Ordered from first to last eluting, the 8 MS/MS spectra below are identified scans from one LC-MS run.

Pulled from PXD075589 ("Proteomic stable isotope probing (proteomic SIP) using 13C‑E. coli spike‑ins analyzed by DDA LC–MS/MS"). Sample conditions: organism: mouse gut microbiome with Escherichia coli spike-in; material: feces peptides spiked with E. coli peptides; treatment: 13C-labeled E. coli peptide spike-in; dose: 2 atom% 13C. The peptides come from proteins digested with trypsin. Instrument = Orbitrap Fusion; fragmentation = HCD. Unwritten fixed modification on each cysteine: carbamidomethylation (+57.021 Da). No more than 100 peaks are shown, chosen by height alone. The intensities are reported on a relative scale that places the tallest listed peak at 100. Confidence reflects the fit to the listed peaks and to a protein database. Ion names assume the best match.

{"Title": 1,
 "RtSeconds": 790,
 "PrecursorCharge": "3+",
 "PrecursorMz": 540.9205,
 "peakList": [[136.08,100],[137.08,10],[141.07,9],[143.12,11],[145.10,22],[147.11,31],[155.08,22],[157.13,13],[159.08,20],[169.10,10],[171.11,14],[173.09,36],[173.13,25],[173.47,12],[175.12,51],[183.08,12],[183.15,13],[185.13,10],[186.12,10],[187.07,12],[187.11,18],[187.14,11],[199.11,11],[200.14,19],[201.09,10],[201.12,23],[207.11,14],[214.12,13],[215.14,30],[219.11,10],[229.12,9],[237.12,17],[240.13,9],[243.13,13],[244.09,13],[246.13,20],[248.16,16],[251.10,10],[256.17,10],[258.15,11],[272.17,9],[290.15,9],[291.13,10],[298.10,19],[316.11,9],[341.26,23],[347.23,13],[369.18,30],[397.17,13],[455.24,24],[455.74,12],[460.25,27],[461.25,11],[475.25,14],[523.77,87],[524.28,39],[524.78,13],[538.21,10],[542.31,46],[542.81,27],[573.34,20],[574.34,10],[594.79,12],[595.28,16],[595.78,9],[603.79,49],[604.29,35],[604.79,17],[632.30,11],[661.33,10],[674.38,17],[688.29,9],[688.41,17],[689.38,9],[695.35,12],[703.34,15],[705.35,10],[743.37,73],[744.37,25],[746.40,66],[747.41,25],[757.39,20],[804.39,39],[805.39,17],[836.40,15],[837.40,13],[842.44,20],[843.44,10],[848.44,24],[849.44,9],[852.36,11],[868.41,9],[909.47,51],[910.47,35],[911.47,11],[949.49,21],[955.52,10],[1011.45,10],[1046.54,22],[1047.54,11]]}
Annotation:
175.12 y1
688.41 y6
848.44 y7
949.49 y8
475.25 y8++
1046.54 y9
523.77 y9++
603.79 y10++
201.09 b2
316.11 b3
200.14 y3-NH3++
594.79 y10-H2O++
595.28 y10-NH3++
183.08 b2-H2O
298.10 b3-H2O
397.17 b4-H2O
173.09 a2
524.28 y9++ isotope
524.78 y9++ 2nd isotope
595.78 y10-NH3++ isotope
604.29 y10++ isotope
604.79 y10++ 2nd isotope
849.44 y7 isotope
1047.54 y9 isotope
Top hit: EADVCPTCGTNLKR
How sure: 0.99
Molecular formula: C64H109N21O24S2
Order not fixed by the main ion series: E1-A2, G9-K13

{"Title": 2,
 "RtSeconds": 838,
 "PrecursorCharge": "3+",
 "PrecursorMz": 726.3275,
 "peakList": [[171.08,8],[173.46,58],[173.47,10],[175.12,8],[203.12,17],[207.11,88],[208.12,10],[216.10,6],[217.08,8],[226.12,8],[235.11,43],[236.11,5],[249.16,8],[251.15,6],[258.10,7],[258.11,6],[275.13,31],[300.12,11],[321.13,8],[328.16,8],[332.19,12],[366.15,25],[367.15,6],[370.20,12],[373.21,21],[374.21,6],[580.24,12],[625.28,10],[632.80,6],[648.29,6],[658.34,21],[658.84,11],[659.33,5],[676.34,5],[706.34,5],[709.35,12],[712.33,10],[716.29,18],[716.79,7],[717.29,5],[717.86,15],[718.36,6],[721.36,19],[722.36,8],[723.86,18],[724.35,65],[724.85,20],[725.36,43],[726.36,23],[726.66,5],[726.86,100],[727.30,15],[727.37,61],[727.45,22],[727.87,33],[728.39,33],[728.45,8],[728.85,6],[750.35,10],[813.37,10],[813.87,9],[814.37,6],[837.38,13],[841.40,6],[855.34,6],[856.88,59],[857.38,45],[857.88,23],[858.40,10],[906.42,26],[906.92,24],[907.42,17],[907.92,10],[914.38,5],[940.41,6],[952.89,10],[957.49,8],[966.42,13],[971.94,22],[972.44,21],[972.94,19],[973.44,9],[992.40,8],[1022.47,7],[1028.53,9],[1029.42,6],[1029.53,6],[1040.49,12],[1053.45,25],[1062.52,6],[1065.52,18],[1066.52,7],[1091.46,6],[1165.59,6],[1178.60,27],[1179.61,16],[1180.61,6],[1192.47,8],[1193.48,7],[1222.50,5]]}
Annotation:
373.21 y3
721.36 y6
957.49 y8
1028.53 y9
1165.59 y10
813.37 y14++
856.88 y15++
906.42 y16++
971.94 y17++
648.29 y17+++
235.11 b2
366.15 b3
841.40 y7-NH3
207.11 a2
208.12 a2 isotope
236.11 b2 isotope
367.15 b3 isotope
374.21 y3 isotope
722.36 y6 isotope
813.87 y14++ isotope
814.37 y14++ 2nd isotope
857.38 y15++ isotope
857.88 y15++ 2nd isotope
906.92 y16++ isotope
907.42 y16++ 2nd isotope
907.92 y16++ 3rd isotope
972.44 y17++ isotope
972.94 y17++ 2nd isotope
973.44 y17++ 3rd isotope
1029.53 y9 isotope
Top hit: SFMVSCDNAHAVHPNHPEK
How sure: 0.99
Molecular formula: C92H137N29O29S2
Order not fixed by the main ion series: S1-F2, C6-A9, V12-H13, P14-H16, P17-K19

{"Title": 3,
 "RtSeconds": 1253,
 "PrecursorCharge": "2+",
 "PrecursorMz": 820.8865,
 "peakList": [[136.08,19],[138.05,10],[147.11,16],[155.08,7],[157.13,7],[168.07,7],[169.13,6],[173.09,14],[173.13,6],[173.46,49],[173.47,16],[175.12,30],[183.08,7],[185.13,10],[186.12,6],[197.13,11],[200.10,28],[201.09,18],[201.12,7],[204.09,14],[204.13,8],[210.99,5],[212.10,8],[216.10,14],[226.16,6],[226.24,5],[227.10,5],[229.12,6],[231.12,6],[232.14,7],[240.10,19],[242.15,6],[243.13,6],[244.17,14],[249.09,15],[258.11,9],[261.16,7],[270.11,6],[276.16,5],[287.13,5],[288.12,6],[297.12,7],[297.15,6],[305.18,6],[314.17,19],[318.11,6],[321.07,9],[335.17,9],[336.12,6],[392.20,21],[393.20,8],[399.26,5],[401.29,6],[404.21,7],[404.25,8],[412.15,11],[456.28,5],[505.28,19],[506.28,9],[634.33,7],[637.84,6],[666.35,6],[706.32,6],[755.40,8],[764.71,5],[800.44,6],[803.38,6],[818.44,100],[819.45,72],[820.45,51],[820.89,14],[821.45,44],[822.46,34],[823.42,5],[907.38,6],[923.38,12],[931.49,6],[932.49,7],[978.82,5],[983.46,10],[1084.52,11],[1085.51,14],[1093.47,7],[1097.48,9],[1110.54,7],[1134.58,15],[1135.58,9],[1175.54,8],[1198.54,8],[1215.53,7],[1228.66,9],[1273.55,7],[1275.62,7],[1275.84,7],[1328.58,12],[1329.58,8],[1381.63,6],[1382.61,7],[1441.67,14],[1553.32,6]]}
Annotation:
147.11 y1
276.16 y2
404.25 y3
666.35 y5
983.46 y8
1084.52 y9
201.09 b2
314.17 b3
183.08 b2-H2O
173.09 a2
820.89 parent++
Top hit: AELENTTSEFDKEK
How sure: 0.90
Molecular formula: C69H109N17O29
Order not fixed by the main ion series: A1-E2, E4-N5, T7-E9, F10-D11

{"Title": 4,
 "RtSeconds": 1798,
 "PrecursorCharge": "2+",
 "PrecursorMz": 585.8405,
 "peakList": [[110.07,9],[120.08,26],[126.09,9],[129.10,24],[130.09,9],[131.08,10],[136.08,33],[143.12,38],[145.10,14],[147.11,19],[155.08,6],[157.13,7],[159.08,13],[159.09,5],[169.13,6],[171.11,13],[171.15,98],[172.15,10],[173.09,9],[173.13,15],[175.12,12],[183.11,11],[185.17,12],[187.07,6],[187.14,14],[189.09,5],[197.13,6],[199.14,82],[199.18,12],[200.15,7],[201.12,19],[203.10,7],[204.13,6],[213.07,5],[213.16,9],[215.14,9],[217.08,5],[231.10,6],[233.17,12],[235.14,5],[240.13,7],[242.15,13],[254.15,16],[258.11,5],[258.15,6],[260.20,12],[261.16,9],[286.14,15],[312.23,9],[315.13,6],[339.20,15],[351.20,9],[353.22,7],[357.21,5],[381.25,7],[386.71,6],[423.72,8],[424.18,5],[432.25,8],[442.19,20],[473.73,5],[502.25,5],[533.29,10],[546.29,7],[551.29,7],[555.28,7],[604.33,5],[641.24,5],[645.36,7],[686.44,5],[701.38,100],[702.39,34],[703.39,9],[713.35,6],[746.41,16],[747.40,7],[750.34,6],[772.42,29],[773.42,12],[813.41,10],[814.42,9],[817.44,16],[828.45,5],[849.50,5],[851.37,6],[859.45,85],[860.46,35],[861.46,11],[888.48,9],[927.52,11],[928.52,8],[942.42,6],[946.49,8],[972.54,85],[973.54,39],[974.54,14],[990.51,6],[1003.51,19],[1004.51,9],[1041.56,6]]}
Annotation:
147.11 y1
260.20 y2
432.25 y4
533.29 y5
604.33 y6
701.38 y7
351.20 y7++
772.42 y8
386.71 y8++
859.45 y9
972.54 y10
199.14 b2
312.23 b3
129.10 y1-H2O
130.09 y1-NH3
357.21 y3-H2O
381.25 b4-H2O
171.15 a2
131.08 internal-SA-CO
145.10 internal-AT-CO
155.08 internal-AT-H2O
159.08 internal-SA
173.09 internal-AT
173.13 internal-IS-CO
183.11 internal-IS-H2O
185.17 internal-VI-CO
201.12 internal-IS
213.16 internal-VI
240.13 internal-APA
286.14 internal-GDI
442.19 internal-PATGD
555.28 internal-PATGDI
172.15 a2 isotope
200.15 b2 isotope
702.39 y7 isotope
703.39 y7 2nd isotope
773.42 y8 isotope
860.46 y9 isotope
861.46 y9 2nd isotope
973.54 y10 isotope
974.54 y10 2nd isotope
Top hit: VVISAPATGDIK
How sure: 0.99
Molecular formula: C52H91N13O17
Order not fixed by the main ion series: G9-D10

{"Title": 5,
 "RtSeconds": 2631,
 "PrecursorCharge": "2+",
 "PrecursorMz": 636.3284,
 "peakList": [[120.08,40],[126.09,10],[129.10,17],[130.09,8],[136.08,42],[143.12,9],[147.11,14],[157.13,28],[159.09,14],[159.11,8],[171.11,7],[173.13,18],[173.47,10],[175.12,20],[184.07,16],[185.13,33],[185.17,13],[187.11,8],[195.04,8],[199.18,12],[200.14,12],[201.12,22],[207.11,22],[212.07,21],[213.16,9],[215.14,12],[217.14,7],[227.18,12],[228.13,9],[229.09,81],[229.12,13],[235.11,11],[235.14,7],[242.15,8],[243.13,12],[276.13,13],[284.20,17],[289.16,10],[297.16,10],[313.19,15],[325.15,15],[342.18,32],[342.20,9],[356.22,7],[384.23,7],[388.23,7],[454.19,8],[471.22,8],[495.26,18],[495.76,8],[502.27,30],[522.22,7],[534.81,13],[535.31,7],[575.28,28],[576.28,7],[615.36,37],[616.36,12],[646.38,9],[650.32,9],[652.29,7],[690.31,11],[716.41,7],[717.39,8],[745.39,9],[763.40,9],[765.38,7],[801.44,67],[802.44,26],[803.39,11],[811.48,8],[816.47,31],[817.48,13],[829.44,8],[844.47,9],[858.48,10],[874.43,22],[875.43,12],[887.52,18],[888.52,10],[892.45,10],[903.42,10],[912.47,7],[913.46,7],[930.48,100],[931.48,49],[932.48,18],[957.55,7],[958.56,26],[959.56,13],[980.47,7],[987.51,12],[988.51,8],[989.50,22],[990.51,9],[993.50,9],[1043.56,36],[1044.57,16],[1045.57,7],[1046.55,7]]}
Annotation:
175.12 y1
289.16 y2
388.23 y3
502.27 y4
615.36 y5
801.44 y6
930.48 y7
1043.56 y8
229.09 b2
342.18 b3
471.22 b4
912.47 y7-H2O
212.07 b2-NH3
325.15 b3-NH3
454.19 b4-NH3
159.09 Imm-W
616.36 y5 isotope
802.44 y6 isotope
931.48 y7 isotope
932.48 y7 2nd isotope
1044.57 y8 isotope
1045.57 y8 2nd isotope
Top hit: NNIEWLNVNR
How sure: 0.99
Molecular formula: C55H86N18O17
Order not fixed by the main ion series: none

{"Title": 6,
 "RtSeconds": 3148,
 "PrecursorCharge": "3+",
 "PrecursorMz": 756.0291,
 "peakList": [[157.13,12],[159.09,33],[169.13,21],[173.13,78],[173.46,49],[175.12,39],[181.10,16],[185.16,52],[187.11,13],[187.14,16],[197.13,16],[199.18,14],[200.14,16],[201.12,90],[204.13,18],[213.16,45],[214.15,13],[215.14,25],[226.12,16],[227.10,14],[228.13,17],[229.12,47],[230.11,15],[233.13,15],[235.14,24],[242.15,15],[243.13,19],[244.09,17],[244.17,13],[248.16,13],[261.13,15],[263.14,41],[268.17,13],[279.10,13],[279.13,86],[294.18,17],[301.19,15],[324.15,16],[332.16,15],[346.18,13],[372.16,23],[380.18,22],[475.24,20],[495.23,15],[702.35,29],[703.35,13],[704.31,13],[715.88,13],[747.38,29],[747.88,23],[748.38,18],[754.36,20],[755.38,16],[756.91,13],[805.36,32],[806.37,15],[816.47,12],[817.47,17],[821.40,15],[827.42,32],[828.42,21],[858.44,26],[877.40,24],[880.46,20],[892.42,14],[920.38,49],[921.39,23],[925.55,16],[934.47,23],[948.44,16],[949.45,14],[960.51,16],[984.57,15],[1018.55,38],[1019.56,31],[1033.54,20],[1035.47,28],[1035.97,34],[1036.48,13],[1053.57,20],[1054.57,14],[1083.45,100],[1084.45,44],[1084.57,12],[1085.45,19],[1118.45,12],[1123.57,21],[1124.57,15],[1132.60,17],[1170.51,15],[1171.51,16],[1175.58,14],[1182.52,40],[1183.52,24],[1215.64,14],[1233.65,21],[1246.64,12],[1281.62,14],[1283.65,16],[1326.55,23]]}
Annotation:
175.12 y1
475.24 y3
704.31 y5
805.36 y6
920.38 y7
1083.45 y8
1182.52 y9
213.16 b2
1084.57 b11
185.16 a2
159.09 Imm-W
806.37 y6 isotope
921.39 y7 isotope
1084.45 y8 isotope
1085.45 y8 2nd isotope
1183.52 y9 isotope
Top hit: LVLEAAGSNTQVYDTNDWNR
How sure: 0.90
Molecular formula: C97H148N28O35
Order not fixed by the main ion series: L1-V2, L3-Q11, N16-D17, W18-N19

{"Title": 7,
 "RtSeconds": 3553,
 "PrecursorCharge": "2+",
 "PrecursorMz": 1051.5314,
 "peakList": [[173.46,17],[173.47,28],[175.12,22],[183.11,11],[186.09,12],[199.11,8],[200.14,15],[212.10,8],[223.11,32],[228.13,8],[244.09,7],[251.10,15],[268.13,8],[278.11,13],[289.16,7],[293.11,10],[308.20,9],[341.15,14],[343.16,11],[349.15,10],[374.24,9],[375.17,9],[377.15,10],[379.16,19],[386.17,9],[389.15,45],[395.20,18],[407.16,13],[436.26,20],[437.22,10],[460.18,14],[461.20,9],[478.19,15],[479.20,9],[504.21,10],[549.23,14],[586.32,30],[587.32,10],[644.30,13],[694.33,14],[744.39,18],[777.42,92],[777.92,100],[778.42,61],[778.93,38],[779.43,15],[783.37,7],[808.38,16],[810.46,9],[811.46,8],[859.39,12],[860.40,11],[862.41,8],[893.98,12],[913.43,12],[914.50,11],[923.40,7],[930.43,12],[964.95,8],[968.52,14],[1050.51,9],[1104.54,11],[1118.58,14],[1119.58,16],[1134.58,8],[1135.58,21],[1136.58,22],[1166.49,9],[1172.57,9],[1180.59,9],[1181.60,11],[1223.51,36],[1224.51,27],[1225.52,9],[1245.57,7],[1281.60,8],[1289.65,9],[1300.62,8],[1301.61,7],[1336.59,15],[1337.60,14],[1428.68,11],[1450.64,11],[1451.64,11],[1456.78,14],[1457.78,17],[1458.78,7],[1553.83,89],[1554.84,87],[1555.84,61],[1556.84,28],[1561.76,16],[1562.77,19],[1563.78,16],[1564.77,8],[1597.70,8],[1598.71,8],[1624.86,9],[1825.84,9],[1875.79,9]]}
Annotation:
374.24 y3
586.32 y5
744.39 y7
914.50 y9
1118.58 y11
1456.78 y14
1553.83 y15
777.42 y15++
1624.86 y16
293.11 b2
407.16 b3
478.19 b4
549.23 b5
389.15 b3-H2O
460.18 b4-H2O
1428.68 b14-NH3
379.16 a3
308.20 internal-PPL
341.15 internal-PDQ
343.16 internal-DQV
349.15 internal-YNA
436.26 internal-PPLQ
479.20 b4 isotope
587.32 y5 isotope
777.92 y15++ isotope
778.42 y15++ 2nd isotope
778.93 y15++ 3rd isotope
1119.58 y11 isotope
1457.78 y14 isotope
1458.78 y14 2nd isotope
1554.84 y15 isotope
1555.84 y15 2nd isotope
1556.84 y15 3rd isotope
Top hit: EYNAAPPLQGFGISAPDQVK
How sure: 0.99
Molecular formula: C95H144N24O30
Order not fixed by the main ion series: E1-Y2, P7-Q9, G10-F11, G12-I13, S14-A15, P16-D17, Q18-K20

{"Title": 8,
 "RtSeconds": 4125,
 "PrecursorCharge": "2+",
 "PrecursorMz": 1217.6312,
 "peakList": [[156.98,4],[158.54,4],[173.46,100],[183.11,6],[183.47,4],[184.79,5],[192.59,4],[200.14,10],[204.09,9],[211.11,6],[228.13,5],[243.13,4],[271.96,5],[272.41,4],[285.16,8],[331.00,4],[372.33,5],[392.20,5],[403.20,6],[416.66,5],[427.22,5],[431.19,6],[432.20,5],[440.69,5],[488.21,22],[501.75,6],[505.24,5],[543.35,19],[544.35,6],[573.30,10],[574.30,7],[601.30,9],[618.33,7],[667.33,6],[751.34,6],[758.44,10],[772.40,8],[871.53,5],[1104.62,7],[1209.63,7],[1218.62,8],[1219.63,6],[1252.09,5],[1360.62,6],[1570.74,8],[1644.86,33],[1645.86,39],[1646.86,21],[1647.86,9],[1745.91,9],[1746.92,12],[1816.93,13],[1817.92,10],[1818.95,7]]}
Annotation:
543.35 y5
758.44 y7
871.53 y8
1644.86 y15
1745.91 y16
1816.93 y17
228.13 b2
285.16 b3
505.24 b5
618.33 b6
211.11 b2-NH3
431.19 b4-NH3
488.21 b5-NH3
601.30 b6-NH3
772.40 b8-H2O
200.14 a2
427.22 internal-PSIE
544.35 y5 isotope
1645.86 y15 isotope
1646.86 y15 2nd isotope
1647.86 y15 3rd isotope
1746.92 y16 isotope
1817.92 y17 isotope
Top hit: QVGYGIATPSIEDMTLSQPTVVK
How sure: 0.90
Molecular formula: C107H176N26O36S
Order not fixed by the main ion series: Q1-V2, Y4-G5, P9-T15, S17-Q18, P19-K23